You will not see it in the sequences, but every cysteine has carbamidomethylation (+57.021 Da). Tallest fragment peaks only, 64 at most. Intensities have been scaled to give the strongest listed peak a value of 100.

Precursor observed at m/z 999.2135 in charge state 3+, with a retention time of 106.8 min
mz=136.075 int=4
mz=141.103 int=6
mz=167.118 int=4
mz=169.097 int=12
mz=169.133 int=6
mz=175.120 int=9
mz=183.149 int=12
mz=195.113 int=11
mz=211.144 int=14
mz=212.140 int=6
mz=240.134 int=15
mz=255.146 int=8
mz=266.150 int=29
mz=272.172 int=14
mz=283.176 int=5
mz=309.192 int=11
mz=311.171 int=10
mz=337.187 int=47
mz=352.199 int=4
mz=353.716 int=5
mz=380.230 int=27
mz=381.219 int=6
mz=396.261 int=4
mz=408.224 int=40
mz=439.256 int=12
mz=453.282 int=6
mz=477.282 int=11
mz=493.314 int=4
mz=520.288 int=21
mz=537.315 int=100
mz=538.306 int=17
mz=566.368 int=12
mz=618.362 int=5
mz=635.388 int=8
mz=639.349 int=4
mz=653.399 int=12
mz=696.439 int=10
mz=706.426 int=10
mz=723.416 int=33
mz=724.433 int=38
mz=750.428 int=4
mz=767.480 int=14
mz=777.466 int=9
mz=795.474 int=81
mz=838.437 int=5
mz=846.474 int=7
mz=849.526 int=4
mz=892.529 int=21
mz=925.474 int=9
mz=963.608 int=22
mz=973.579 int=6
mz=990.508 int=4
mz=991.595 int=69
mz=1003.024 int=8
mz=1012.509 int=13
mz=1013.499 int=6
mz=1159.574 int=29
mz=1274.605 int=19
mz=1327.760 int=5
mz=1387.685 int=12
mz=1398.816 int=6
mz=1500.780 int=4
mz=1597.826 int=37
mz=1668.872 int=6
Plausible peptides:
  K(me2)PAAGLSAAPVPPAAAPLLDFSSDSVPPAPR (fair, 80%)
  (me2)-KPAAGLSAAPVPPAAAPLLDFSSDSVPPAPR (speculative, 5%)
Same sequence; the site is what is uncertain.
Source protein: Reticulon-4 (Rtn4, Q99P72) | Residues: 59-89 | Observed mass: 2994.619 Da
Peak annotations (top candidate): 175.120: y(1)+, 272.172: y(2)+, 537.315: y(5)+, 723.416: y(7)+, 838.437: y(8)+, 925.474: y(9)+, 1012.509: y(10)+, 1159.574: y(11)+, 1274.605: y(12)+, 1387.685: y(13)+, 1500.780: y(14)+, 1597.826: y(15)+, 1668.872: y(16)+, 1003.024: y(20)++, 396.261: b(4)+, 453.282: b(5)+, 566.368: b(6)+, 653.399: b(7)+, 724.433: b(8)+, 795.474: b(9)+, 892.529: b(10)+, 991.595: b(11)+, 1398.816: b(16)+, 255.146: y(2)-NH3+, 520.288: y(5)-NH3+, 635.388: b(7)-H2O+, 706.426: b(8)-H2O+, 353.716: b(8)-H2O++, 777.466: b(9)-H2O+, 973.579: b(11)-H2O+, 696.439: a(8)+, 767.480: a(9)+, 141.103: int. PA-CO, 167.118: int. PP-CO, 169.097: int. PA, 183.149: int. PL-CO, 195.113: int. PP, 211.144: int. PL, 240.134: int. PAA, 266.150: int. PPA, 311.171: int. PAAA, 337.187: int. PPAA, 408.224: int. PPAAA, 439.256: int. PLLD

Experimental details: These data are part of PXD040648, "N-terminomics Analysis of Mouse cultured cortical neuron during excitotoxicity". The sample analysed here came from Mus musculus. The sample: strain: C57BL/6; material: primary cortical neurons (embryonic, 7 days in vitro); medium: neurobasal medium with B27; extract: N-terminal peptide enrichment (TAILS); fraction: fraction 2. Digest: trypsin. Fragmentation by HCD; spectra measured on LTQ Orbitrap.